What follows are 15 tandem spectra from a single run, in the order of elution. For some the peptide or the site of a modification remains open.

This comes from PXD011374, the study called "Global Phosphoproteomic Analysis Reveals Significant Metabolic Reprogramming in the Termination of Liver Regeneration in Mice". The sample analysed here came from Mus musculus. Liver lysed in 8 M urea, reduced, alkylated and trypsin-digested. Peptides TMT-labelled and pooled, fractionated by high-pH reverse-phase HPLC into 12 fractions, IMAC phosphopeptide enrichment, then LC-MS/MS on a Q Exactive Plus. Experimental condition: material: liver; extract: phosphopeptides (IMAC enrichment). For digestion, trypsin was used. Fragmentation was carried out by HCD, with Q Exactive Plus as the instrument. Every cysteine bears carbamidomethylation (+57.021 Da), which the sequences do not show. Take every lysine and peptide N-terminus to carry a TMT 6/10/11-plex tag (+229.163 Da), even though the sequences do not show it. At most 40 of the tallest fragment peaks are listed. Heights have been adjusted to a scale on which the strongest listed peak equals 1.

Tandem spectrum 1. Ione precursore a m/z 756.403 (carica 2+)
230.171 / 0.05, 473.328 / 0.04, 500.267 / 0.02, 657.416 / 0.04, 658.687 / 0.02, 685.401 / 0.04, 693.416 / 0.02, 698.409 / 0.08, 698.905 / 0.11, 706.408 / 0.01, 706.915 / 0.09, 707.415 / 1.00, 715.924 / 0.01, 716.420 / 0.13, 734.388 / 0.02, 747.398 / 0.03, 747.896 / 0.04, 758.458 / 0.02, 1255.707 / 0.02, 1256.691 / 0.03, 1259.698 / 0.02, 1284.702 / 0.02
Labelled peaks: 473.328 = y2 +PK, 657.416 = y4 +PS, 758.458 = y5 +T, 500.267 = b3-H3PO4, 707.415 = precursor-H3PO4^2, 747.398 = precursor-H2O^2, 747.896 = precursor-NH3^2, 230.171 = tag ion
Interpretation: S(ph)NSRTPSPK (likely); else SNS(ph)RTPSPK (unlikely)
Too few site-determining ions to place the modification firmly.

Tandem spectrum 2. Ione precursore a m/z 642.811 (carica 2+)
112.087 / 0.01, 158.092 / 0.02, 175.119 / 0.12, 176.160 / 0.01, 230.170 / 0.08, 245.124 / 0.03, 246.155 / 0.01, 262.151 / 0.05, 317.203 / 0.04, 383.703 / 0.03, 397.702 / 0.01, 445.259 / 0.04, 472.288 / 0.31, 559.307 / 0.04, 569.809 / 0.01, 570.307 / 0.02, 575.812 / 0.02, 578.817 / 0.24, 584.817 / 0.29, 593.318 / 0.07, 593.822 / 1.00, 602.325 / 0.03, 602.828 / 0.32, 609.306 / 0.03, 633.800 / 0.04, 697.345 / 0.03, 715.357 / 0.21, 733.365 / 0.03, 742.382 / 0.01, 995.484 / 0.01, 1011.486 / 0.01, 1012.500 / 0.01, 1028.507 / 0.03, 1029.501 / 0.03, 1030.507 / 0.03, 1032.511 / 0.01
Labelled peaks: 175.119 = y1 +R, 262.151 = y2 +S, 472.288 = y4 +PL, 317.203 = b1 +S, 445.259 = b2 +Q, 559.307 = b4 +GG, 158.092 = y1-NH3, 245.124 = y2-NH3, 742.382 = y8-H3PO4, 715.357 = b6-H3PO4, 593.822 = precursor-H3PO4^2, 633.800 = precursor-H2O^2, 112.087 = immonium R-NH3, 230.170 = tag ion
Interpretation: SQGGSS(ph)PLSR (probable); else SQGGS(ph)SPLSR (unlikely)
Too few site-determining ions to place the modification firmly.
PTMs: phosphorylation on S6
Explained intensity: 61%
Residues the ladder does not order: S5-S6, P7-L8

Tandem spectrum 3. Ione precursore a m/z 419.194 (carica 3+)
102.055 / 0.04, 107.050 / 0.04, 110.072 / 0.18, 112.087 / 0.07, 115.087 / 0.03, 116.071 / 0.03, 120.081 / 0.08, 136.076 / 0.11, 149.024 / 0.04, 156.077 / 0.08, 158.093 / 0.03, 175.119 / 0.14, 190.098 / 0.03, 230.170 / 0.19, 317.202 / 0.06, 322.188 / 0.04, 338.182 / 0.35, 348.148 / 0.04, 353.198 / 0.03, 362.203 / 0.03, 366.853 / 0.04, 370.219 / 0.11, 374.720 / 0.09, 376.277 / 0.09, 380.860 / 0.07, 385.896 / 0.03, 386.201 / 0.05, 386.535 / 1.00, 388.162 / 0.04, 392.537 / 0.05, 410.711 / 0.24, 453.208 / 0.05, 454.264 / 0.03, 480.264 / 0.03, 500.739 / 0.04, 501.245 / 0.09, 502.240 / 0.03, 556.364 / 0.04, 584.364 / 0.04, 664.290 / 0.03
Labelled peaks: 175.119 = y1 +R, 338.182 = y2 +Y, 453.208 = y3 +D, 317.202 = b1 +S, 480.264 = b2 +Y, 158.093 = y1-NH3, 353.198 = b4-H3PO4^2, 410.711 = b5-H3PO4^2, 386.535 = precursor-H3PO4^3, 112.087 = immonium R-NH3, 136.076 = immonium Y, 230.170 = tag ion
Interpretation: SYS(ph)RDYR (confident)
PTMs: phosphorylation on S3
Explained intensity: 60%
Residues the ladder does not order: S3-R4

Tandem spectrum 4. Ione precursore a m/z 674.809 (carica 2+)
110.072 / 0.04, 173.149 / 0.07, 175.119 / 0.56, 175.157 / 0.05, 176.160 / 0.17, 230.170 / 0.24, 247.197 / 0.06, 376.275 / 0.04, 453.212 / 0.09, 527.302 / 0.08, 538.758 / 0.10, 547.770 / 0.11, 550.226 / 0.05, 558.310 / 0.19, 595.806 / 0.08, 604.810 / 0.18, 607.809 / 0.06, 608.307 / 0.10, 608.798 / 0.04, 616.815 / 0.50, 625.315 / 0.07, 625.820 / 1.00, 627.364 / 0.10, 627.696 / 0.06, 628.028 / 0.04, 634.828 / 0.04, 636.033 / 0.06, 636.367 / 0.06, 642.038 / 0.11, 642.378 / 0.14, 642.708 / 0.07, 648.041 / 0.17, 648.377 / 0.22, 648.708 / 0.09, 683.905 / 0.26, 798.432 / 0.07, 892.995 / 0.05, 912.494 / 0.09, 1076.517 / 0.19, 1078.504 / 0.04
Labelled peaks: 175.119 = y1 +R, 453.212 = y3 +YD, 550.226 = y4-H2O, 527.302 = b3-H3PO4, 798.432 = b5-H3PO4, 1076.517 = b7-H3PO4, 538.758 = b7-H3PO4^2, 625.820 = precursor-H3PO4^2, 230.170 = tag ion
Interpretation: S(ph)IDRDYDR (probable)
PTMs: phosphorylation on S1
Explained intensity: 42%
Residues the ladder does not order: S1-D5, Y6-D7

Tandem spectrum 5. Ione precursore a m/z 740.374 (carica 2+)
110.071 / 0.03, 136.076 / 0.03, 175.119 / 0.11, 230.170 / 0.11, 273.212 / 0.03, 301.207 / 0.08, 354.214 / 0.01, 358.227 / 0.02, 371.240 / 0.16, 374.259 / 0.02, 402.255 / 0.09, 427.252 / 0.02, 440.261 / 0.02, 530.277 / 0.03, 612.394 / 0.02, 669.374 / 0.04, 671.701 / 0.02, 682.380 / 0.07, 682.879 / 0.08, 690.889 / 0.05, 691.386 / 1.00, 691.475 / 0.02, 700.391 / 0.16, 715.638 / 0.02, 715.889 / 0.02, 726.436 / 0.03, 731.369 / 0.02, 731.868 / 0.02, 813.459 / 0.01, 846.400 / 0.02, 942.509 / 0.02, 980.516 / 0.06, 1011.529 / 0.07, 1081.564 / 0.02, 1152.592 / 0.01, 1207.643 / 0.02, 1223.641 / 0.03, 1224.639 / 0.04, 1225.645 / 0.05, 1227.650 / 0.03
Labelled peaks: 175.119 = y1 +R, 371.240 = y3 +PV, 301.207 = b1 +A, 402.255 = b2 +T, 612.394 = b4 +PL, 726.436 = b5 +N, 942.509 = b7 +SE, 354.214 = y3-NH3, 440.261 = y4-H3PO4, 980.516 = y9-H3PO4, 1081.564 = y10-H3PO4, 1011.529 = b8-H3PO4, 1207.643 = b10-H3PO4, 273.212 = a1, 374.259 = a2, 691.386 = precursor-H3PO4^2, 731.369 = precursor-H2O^2, 731.868 = precursor-NH3^2, 230.170 = tag ion
Interpretation: ATPLNSES(ph)PVR (confident)
PTMs: phosphorylation on S8
Explained intensity: 71%
Residues the ladder does not order: P3-L4, S6-E7, P9-V10

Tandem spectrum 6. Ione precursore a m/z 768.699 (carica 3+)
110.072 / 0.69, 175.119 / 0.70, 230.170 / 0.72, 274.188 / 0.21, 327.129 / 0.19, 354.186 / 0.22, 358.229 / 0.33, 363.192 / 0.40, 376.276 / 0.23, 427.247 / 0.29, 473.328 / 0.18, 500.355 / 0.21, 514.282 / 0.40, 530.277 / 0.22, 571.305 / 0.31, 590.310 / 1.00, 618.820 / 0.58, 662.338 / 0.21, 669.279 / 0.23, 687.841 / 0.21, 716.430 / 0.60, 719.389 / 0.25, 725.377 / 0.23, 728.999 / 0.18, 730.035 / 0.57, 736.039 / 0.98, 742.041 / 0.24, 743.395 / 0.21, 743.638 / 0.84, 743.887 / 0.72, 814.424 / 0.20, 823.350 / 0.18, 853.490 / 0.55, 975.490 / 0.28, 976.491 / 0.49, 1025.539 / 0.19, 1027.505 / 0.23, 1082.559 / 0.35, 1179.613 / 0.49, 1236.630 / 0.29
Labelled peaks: 175.119 = y1 +R, 274.188 = y2 +V, 500.355 = y4 +LI, 716.430 = y6 +SE, 853.490 = y7 +H, 427.247 = y7^2, 1025.539 = y9 +GD, 1082.559 = y10 +G, 1179.613 = y11 +P, 590.310 = y11^2, 1236.630 = y12 +G, 618.820 = y12^2, 662.338 = y13^2 +S, 358.229 = b1 +Q, 669.279 = b4 +S(ph)SG, 823.350 = b6 +PG, 514.282 = b3-H3PO4, 571.305 = b4-H3PO4, 725.377 = b6-H3PO4, 1027.505 = b10-H3PO4, 736.039 = precursor-H3PO4^3, 327.129 = PGGD internal, 110.072 = immonium H, 230.170 = tag ion
Interpretation: QS(ph)SGPGASSGPGGDHSELIVR (possible); else QSS(ph)GPGASSGPGGDHSELIVR (unlikely)
Too few site-determining ions to place the modification firmly.

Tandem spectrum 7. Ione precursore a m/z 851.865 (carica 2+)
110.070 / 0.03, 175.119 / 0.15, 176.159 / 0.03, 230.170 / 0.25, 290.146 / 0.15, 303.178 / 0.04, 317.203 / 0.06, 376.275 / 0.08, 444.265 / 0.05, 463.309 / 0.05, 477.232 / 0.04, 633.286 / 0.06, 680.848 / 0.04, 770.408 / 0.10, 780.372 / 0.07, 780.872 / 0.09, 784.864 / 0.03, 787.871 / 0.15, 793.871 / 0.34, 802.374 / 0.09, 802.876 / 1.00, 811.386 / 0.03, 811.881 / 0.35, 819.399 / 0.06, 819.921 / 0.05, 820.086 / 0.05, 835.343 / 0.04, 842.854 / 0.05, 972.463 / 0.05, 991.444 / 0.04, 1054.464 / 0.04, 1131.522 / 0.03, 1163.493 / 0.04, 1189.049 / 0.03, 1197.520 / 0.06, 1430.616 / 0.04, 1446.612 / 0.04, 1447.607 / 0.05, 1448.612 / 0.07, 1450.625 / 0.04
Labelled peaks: 376.275 = y1 +K, 463.309 = y2 +S, 770.408 = y4 +CF, 972.463 = y6 +SD, 317.203 = b1 +S, 477.232 = b2 +C, 633.286 = b4-H3PO4, 835.343 = b6-H3PO4, 802.876 = precursor-H3PO4^2, 842.854 = precursor-H2O^2, 230.170 = tag ion
Interpretation: SCSS(ph)SDCFSK (possible); else SCS(ph)SSDCFSK (unlikely)
Too few site-determining ions to place the modification firmly.

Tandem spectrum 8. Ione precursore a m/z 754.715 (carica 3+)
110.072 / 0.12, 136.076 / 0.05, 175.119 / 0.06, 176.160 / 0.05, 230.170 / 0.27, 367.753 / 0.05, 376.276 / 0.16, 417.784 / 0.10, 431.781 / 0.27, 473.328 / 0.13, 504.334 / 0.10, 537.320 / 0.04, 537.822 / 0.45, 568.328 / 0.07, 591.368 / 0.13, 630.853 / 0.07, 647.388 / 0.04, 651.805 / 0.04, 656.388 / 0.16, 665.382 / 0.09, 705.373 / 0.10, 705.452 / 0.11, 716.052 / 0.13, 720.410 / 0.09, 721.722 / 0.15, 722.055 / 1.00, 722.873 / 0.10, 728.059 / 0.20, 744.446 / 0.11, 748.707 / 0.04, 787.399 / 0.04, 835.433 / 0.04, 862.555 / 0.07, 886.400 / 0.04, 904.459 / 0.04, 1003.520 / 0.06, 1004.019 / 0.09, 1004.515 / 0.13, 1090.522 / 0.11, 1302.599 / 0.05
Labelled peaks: 376.276 = y1 +K, 504.334 = y3 +GA, 591.368 = y4 +S, 720.410 = y5 +E, 835.433 = y6 +D, 367.753 = b2^2 +KF, 862.555 = b3 +Q, 431.781 = b3^2, 537.822 = b5^2 +PD, 630.853 = b7^2 +GE, 904.459 = y7-H3PO4, 1090.522 = y9-H3PO4, 1302.599 = y11-H3PO4, 651.805 = y11-H3PO4^2, 722.873 = b9-H3PO4^2, 787.399 = b10-H3PO4^2, 722.055 = precursor-H3PO4^3, 748.707 = precursor-H2O^3, 230.170 = tag ion
Interpretation: KFQPDGES(ph)DESGAK (confident)
PTMs: phosphorylation on S8
Explained intensity: 61%
Residues the ladder does not order: K1-F2, P4-D5, G6-E7, G12-A13

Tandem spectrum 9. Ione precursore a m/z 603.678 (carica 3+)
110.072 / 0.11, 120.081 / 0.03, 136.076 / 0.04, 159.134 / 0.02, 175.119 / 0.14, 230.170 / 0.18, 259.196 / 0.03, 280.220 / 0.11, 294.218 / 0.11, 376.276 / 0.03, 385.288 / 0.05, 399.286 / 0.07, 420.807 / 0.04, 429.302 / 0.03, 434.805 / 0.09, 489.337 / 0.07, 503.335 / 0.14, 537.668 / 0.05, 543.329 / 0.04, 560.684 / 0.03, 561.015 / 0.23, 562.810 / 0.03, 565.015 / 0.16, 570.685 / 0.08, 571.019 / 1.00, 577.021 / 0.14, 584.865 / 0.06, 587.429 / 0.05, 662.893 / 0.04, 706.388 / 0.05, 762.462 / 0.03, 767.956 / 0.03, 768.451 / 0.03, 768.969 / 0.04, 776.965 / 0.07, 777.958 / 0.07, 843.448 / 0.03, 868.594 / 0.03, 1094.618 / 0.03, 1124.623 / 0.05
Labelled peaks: 175.119 = y1 +R, 587.429 = b1 +K, 294.218 = b1^2, 399.286 = b3^2 +PL, 868.594 = b4 +A, 434.805 = b4^2, 503.335 = b5^2 +H, 584.865 = b6^2 +Y, 543.329 = y5-H3PO4, 706.388 = y6-H3PO4, 843.448 = y7-H3PO4, 1124.623 = y10-H3PO4, 562.810 = y10-H3PO4^2, 662.893 = b8-H3PO4^2, 768.969 = b10-H3PO4^2, 571.019 = precursor-H3PO4^3, 110.072 = immonium H, 136.076 = immonium Y, 230.170 = tag ion
Interpretation: KPLAHYSS(ph)LVR (possible); else KPLAHYS(ph)SLVR (unlikely)
Too few site-determining ions to place the modification firmly.

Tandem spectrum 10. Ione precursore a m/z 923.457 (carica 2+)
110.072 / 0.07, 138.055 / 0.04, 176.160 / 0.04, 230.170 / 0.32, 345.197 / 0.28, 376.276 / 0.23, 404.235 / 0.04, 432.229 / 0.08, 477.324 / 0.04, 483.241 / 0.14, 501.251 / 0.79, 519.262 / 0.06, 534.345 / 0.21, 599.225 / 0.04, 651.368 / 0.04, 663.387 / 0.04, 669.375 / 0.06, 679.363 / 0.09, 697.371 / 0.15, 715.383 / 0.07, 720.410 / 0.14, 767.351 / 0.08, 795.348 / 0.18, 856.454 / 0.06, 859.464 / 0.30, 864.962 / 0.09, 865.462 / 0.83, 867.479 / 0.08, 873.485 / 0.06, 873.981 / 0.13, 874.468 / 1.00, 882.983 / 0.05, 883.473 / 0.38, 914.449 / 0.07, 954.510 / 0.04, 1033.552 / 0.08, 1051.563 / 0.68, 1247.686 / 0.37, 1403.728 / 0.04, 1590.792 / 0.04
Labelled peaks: 376.276 = y1 +K, 477.324 = y2 +T, 534.345 = y3 +G, 663.387 = y4 +E, 720.410 = y5 +G, 867.479 = y6 +F, 954.510 = y7 +S, 1051.563 = y8 +P, 1247.686 = y10 +PV, 345.197 = b1 +D, 432.229 = b2 +S, 599.225 = b3 +S(ph), 795.348 = b5 +PV, 1033.552 = y8-H2O, 1403.728 = y12-H3PO4, 501.251 = b3-H3PO4, 697.371 = b5-H3PO4, 404.235 = a2, 767.351 = a5, 874.468 = precursor-H3PO4^2, 914.449 = precursor-H2O^2, 230.170 = tag ion
Interpretation: DSS(ph)PVPSFGEGTK (confident)
PTMs: phosphorylation on S3
Explained intensity: 66%
Residues the ladder does not order: P4-V5

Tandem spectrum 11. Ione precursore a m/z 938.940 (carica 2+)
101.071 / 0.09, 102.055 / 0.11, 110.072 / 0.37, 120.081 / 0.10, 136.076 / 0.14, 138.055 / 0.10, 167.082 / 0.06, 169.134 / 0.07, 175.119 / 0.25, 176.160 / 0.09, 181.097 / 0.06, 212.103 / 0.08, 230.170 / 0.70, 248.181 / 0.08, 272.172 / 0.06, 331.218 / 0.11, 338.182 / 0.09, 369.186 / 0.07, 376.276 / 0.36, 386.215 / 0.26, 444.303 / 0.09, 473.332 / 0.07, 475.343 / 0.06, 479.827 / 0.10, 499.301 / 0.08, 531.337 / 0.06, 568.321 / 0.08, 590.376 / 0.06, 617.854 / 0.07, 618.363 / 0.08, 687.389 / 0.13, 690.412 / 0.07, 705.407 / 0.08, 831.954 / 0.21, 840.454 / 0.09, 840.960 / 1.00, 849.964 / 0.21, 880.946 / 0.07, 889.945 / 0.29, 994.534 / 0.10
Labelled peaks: 175.119 = y1 +R, 386.215 = y4 +PGG, 499.301 = y5 +L, 331.218 = b1 +T, 444.303 = b2 +I, 531.337 = b3 +S, 618.363 = b4 +S, 369.186 = y4-NH3, 568.321 = y6-H3PO4, 994.534 = y10-H3PO4, 687.389 = b5-H3PO4, 590.376 = a4, 889.945 = precursor-H3PO4^2, 212.103 = PGG internal, 102.055 = immonium E, 230.170 = tag ion
Interpretation: TISSS(ph)PSIES(ph)LPGGR (probable)
PTMs: phosphorylation on S5 and phosphorylation on S10
Explained intensity: 41%
Residues the ladder does not order: S5-S10, P12-G14

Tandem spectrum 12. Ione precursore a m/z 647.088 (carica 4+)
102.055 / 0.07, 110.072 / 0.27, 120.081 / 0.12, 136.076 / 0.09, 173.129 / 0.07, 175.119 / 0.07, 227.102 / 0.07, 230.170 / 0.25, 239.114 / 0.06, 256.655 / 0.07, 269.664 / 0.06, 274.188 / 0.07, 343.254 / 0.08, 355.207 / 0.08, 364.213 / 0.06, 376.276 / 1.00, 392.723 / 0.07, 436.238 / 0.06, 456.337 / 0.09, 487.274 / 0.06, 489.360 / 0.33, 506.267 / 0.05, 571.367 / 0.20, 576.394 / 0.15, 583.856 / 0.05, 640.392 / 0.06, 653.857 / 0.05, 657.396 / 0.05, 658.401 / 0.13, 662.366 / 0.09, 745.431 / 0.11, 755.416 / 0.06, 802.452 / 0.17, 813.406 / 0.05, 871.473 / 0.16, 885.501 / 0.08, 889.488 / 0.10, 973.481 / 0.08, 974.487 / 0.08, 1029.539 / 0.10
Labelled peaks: 376.276 = y1 +K, 489.360 = y2 +L, 576.394 = y3 +S, 813.406 = y13^2, 343.254 = b1 +L, 456.337 = b2 +I, 571.367 = b3 +D, 658.401 = b4 +S, 745.431 = b5 +S, 802.452 = b6 +G, 889.488 = b7 +S, 640.392 = b4-H2O, 871.473 = b7-H2O, 1029.539 = b9-H3PO4, 239.114 = TH internal, 110.072 = immonium H, 230.170 = tag ion
Interpretation: LIDSSGSAS(ph)VLTHSSSGNSLK (unlikely); else LIDSSGSASVLTHS(ph)SSGNSLK (unlikely); else LIDSSGSASVLTHSS(ph)SGNSLK (unlikely); else LIDSSGSASVLTHSSS(ph)GNSLK (unlikely)
Too few site-determining ions to place the modification firmly.

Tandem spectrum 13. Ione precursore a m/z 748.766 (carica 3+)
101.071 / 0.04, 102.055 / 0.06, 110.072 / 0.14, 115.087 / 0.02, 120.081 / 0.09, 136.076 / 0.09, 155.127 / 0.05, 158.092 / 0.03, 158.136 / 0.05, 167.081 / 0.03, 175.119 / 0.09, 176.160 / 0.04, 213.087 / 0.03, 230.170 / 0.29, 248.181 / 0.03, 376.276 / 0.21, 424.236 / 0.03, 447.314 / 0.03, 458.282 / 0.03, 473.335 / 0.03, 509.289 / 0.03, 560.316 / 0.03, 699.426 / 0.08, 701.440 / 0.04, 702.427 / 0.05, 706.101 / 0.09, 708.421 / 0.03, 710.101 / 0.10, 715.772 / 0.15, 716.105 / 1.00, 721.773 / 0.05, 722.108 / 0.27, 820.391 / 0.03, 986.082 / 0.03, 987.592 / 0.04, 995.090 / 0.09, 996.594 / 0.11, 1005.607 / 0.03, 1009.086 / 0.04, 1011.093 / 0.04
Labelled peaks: 175.119 = y1 +R, 560.316 = y6, 820.391 = y8 +ME, 702.427 = y11^2 +KLI, 158.092 = y1-NH3, 716.105 = precursor-H3PO4^3, 102.055 = immonium E, 230.170 = tag ion
Interpretation: KSS(ph)KLIMELTGGGR (possible); else KS(ph)SKLIMELTGGGR (unlikely)
Too few site-determining ions to place the modification firmly.

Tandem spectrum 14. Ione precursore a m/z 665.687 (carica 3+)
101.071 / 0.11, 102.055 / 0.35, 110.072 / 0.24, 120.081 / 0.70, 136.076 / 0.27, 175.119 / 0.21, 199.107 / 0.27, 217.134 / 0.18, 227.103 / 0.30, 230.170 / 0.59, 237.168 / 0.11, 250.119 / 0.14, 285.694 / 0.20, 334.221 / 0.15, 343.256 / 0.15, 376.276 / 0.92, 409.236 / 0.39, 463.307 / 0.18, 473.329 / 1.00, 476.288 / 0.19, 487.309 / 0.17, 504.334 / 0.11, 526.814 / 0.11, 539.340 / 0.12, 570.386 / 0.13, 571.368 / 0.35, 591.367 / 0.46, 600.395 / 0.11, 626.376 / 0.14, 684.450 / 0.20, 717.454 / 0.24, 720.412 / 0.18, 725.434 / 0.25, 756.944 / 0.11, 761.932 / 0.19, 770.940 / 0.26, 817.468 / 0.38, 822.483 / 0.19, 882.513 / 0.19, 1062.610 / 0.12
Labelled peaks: 376.276 = y1 +K, 504.334 = y2 +Q, 591.367 = y3 +S, 720.412 = y4 +E, 817.468 = y5 +P, 409.236 = y5^2, 343.256 = b1 +L, 571.368 = b3 +ID, 684.450 = b4 +L, 487.309 = y2-NH3, 882.513 = b6-H3PO4, 101.071 = immonium Q, 102.055 = immonium E, 230.170 = tag ion
Interpretation: LIDLES(ph)PTPESQK (probable)
PTMs: phosphorylation on S6
Explained intensity: 43%
Residues the ladder does not order: I2-D3, E5-T8

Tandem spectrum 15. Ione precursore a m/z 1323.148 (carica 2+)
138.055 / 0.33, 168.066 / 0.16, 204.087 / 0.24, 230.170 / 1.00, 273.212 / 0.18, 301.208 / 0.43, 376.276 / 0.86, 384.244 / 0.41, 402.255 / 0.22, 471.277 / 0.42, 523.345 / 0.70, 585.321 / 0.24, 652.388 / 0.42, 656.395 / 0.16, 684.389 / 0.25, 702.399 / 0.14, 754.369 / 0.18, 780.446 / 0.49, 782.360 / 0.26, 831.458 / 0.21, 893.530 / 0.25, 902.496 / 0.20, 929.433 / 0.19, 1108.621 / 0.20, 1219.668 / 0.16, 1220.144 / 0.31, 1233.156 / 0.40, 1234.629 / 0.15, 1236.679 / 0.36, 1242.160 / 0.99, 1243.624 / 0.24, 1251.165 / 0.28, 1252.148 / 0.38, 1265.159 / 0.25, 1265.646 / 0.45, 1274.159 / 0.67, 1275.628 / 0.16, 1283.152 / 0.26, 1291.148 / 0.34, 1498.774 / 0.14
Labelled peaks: 376.276 = y1 +K, 523.345 = y2 +F, 652.388 = y3 +E, 780.446 = y4 +Q, 893.530 = y5 +I, 1108.621 = y7 +SQ, 1236.679 = y8 +Q, 1498.774 = y10 +FD, 301.208 = b1 +A, 402.255 = b2 +T, 782.360 = b5 +S(ph)NV, 929.433 = b6 +F, 384.244 = b2-H2O, 471.277 = b3-H3PO4, 585.321 = b4-H3PO4, 684.389 = b5-H3PO4, 831.458 = b6-H3PO4, 902.496 = b7-H3PO4, 273.212 = a1, 754.369 = a5, 1274.159 = precursor-H3PO4^2, 1291.148 = precursor-CH4SO^2, 230.170 = tag ion
Interpretation: ATS(ph)NVFAM(ox)FDQSQIQEFK (probable); else AT(ph)SNVFAM(ox)FDQSQIQEFK (unlikely)
Too few site-determining ions to place the modification firmly.
PTMs: phosphorylation on S3 and oxidation on M8
Explained intensity: 63%
Residues the ladder does not order: S3-V5, A7-M8, F9-D10, S12-Q13